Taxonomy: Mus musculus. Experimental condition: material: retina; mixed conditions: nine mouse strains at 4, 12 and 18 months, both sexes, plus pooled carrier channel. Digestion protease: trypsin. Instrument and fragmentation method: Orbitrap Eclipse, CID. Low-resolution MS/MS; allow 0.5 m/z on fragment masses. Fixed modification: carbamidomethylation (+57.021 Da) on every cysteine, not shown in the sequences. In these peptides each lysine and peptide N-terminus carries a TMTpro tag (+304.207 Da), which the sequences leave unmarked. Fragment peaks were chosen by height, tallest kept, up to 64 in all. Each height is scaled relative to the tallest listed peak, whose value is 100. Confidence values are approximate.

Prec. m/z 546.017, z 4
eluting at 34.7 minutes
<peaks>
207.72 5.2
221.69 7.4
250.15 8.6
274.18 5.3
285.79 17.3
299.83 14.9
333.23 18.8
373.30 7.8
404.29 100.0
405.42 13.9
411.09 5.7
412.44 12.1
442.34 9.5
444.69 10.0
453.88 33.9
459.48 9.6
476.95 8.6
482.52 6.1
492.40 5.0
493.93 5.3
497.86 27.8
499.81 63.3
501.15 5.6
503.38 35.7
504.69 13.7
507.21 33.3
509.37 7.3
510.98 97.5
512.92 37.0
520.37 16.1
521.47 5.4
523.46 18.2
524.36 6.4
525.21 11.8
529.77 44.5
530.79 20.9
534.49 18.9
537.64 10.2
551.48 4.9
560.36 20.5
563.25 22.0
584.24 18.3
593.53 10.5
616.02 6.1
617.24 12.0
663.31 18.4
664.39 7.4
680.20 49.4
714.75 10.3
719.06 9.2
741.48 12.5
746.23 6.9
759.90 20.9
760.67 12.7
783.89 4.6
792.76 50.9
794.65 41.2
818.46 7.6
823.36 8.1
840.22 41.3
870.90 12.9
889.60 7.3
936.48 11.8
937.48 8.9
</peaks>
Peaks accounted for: 333.23 is y3, 404.29 is y4, 503.38 is y5, 663.31 is y6, 823.36 is y7, 412.44 is y7^2, 504.69 is y9^2, 719.06 is y12^2, 792.76 is y13^2, 442.34 is b1, 221.69 is b1^2, 250.15 is b2^2, 299.83 is b3^2, 373.30 is b4^2, 523.46 is b6^2, 616.02 is b8^2, 680.20 is b9^2, 453.88 is b9^3, 759.90 is b10^2, 507.21 is b10^3, 840.22 is b11^2, 889.60 is b12^2, 593.53 is b12^3, 617.24 is b13^3, 405.42 is y4+i, 664.39 is y6+i
Likeliest peptide: HGVFYHQGQCCVAASR
Confidence in the match: 0.99
Elemental formula: C87[13C]7H142N28[15N]2O26S2
Theoretical neutral mass: 2180.0329 Da
Bonds covered: 12 of 15
Protein match: Aldehyde dehydrogenase 1A1 (Aldh1a1, P24549)
Residues: 293-308
Protein's organism: Mus musculus
Measured neutral mass: 2180.039 Da
Peptide ends: one end was not made by the enzyme